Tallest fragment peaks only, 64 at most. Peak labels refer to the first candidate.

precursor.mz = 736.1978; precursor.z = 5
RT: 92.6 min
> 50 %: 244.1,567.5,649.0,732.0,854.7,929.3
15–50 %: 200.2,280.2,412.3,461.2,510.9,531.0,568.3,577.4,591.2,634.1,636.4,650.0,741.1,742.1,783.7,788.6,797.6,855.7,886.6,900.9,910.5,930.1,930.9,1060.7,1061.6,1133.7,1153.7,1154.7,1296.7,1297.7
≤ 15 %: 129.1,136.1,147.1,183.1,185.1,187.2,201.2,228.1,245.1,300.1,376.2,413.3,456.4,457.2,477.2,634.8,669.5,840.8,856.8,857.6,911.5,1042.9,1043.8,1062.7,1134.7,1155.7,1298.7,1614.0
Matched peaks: 129.1 y1-H2O | 136.1 imm Y | 147.1 y1 | 187.2 a2 | 244.1 y2 | 456.4 y4 | 461.2 b8++ | 510.9 b9++ | 567.5 b10++ | 577.4 b5-H2O or y10++ | 634.1 y11++ | 649.0 b11++ | 669.5 y12++ or y6-NH3 | 741.1 b13++ | 783.7 y14++ | 797.6 b14++ | 854.7 b15++ | 886.6 y24+++ | 900.9 y16++ | 910.5 y8-NH3 or b16++ | 929.3 y17++ | 1042.9 y19++ | 1133.7 b10 | 1134.7 b10 isotope | 1153.7 y10 | 1154.7 y10 isotope | 1296.7 b11 | 1297.7 b11 isotope
Best match: TLSHRNPDVLYPSLNIGSFDLAIPEKIDDLVPK
Certainty: very strong
PTMs: none
Molecular formula: C167H266N42O51
Intensity explained: 61%
Backbone bonds with an ion: 15 of 32
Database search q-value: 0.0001
Source protein: Alpha-1,3/1,6-mannosyltransferase ALG2 (Alg2, Q9DBE8)
Protein positions: 190-222

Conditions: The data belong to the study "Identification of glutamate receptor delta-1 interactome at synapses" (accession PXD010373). Origin (species): Mus musculus. Experimental condition: strain: Swiss; material: brain synaptic membrane fraction; time: postnatal day 15; extract: immunoprecipitation, on-bead tryptic digest. Enzyme: trypsin. MS2 spectra: HCD, acquired on Orbitrap Fusion Lumos. MS2 resolution: low (0.5 m/z tolerance).